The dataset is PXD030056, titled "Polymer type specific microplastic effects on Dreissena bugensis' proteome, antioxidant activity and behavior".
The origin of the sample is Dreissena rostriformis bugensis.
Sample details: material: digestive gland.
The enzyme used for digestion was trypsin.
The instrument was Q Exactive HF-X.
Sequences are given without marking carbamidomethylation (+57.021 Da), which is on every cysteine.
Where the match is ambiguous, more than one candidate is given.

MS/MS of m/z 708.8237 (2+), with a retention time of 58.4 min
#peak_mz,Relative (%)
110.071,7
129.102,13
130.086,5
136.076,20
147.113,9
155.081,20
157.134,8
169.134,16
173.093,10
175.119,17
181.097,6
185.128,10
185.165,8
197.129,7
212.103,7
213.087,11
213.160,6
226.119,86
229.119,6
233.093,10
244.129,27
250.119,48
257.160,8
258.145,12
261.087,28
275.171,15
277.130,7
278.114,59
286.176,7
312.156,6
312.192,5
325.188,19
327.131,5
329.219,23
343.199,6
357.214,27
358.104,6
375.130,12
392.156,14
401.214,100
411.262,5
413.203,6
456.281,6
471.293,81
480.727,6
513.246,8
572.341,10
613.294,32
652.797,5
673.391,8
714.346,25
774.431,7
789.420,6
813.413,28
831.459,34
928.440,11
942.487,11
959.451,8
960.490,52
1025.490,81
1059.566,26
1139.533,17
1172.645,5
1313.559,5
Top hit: NYNPDVTPDPER
Estimated confidence: secure, 99%
Modified residues: none
Molecular formula: C60H89N17O23
Monoisotopic mass: 1415.6317 Da
Error: +0.8 ppm
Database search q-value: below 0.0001
Protein: Signal recognition particle SRP72 subunit RNA-binding domain-containing protein (DPMN_163158, A0A9D4ISJ5)
Position in protein: 23-34
Precursor neutral mass: 1415.633 Da
Assigned peaks: y(3) (401.214); y(9) (1025.490); b(2) (278.114); a(2) (250.119); y(5) (613.294); y(7) (813.413); b(2)-NH3 (261.087); y(6) (714.346); imm. Y (136.076); y(10) (1139.533); y(1) (175.119); b(3) (392.156); b(3)-NH3 (375.130); y(8) (928.440); int PD (213.087); y(9)²⁺ (513.246); int NP (212.103); int PDVT (413.203); int PDV (312.156); int NPD (327.131)